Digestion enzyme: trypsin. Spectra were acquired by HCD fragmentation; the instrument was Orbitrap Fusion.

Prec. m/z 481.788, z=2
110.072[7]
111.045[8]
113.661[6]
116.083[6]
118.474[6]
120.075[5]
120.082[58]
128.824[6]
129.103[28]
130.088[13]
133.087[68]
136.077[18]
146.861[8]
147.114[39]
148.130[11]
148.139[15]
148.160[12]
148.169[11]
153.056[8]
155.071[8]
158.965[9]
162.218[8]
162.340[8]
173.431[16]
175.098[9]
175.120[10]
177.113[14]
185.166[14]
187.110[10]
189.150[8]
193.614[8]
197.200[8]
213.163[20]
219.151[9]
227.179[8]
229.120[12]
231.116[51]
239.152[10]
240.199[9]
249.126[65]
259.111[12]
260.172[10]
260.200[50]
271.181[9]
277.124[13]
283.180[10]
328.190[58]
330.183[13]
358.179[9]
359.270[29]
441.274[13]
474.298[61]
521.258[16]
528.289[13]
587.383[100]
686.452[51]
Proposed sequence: EFVLDVLK
Reliability: confident, 99%
Close rivals: none close
Elemental formula: C46H75N9O13; Monoisotopic mass: 961.5484 Da; Explained intensity: 58%; Bonds covered: 6 of 7; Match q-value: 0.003
Peaks accounted for:
120.082	imm F
129.103	y1-H2O+
130.088	y1-NH3+
147.114	y1+
185.166	internal VL-CO
213.163	internal VL
229.120	internal LD
249.126	a2+
259.111	b2-H2O+
260.200	y2+
277.124	b2+
328.190	internal VLD
358.179	b3-H2O+
359.270	y3+
441.274	internal LDVL
474.298	y4+
587.383	y5+
686.452	y6+